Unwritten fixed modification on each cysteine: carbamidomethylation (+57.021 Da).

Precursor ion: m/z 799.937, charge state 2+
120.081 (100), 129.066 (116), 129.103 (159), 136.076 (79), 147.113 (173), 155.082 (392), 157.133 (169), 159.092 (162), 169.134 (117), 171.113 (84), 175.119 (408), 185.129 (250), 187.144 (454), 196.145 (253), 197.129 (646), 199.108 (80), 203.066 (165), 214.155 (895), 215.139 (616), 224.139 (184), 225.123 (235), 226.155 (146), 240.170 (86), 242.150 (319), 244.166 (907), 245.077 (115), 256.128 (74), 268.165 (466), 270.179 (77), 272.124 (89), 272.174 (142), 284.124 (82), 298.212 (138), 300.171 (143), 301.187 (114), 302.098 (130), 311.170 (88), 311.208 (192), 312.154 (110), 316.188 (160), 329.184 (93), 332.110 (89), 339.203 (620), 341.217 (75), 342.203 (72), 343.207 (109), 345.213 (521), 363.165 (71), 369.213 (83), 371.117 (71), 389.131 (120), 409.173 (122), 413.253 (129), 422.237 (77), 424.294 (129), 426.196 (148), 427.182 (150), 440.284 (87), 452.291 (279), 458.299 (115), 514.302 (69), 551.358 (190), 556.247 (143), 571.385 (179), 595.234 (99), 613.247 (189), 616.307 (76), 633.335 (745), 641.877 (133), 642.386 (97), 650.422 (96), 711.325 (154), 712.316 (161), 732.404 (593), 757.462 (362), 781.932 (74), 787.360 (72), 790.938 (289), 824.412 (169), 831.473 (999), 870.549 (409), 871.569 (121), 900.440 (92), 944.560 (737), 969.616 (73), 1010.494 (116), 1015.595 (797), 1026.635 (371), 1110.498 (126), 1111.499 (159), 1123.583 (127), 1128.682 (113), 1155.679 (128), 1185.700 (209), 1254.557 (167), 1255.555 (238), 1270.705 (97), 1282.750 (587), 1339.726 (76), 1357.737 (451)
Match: QLSDEGVIWLLTPK, probability 90%
PTMs: none; Share of listed intensity explained: 38%; Backbone bonds with an ion: 12 of 13; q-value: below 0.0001; From protein: DUF3052 domain-containing protein (FRAAL5048, Q0RFQ3); Protein positions: 83-96; Organism: Frankia alni; Precursor neutral mass: 1597.859 Da; Residues the ladder does not order: Q1-L2
Peak labels: y1-H2O 129.103, y1 147.113, imm W 159.092, a2 214.155, b2-H2O 224.139, b2-NH3 225.123, y2-H2O 226.155, b2 242.150, y2 244.166, internal GVI 270.179, a3 301.187, internal DEG 302.098, b3-H2O 311.170, b3-NH3 312.154, b3 329.184, internal SDE 332.110, y3 345.213, internal SDEG 389.131, internal IWL 413.253, b4-H2O 426.196, b4-NH3 427.182, y4-H2O 440.284, y4 458.299, internal WLLT 514.302, y5 571.385, b6-NH3 613.247, b7-H2O 711.325, b7-NH3 712.316, y6 757.462, precursor-H2O 2+ 790.938, b8-H2O 824.412, y7 870.549, y8 969.616, b9-H2O 1010.494, y9 1026.635, b10-H2O 1123.583, y10 1155.679, y11 1270.705, y12-H2O 1339.726, y12 1357.737
Looks chimeric with: TLTPGLAIVVPFVDR [z=2] - y1 175.119, b2 215.139, b3 316.188, y5 633.335, y6 732.404, y7 831.473, y8 944.560, y9 1015.595, y10 1128.682, y11 1185.700, y12 1282.750

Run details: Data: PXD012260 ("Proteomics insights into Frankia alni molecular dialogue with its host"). Sample origin: Frankia alni ACN14a. Recorded for this sample: strain: ACN14a. Digestion: trypsin. Instrument: Q Exactive.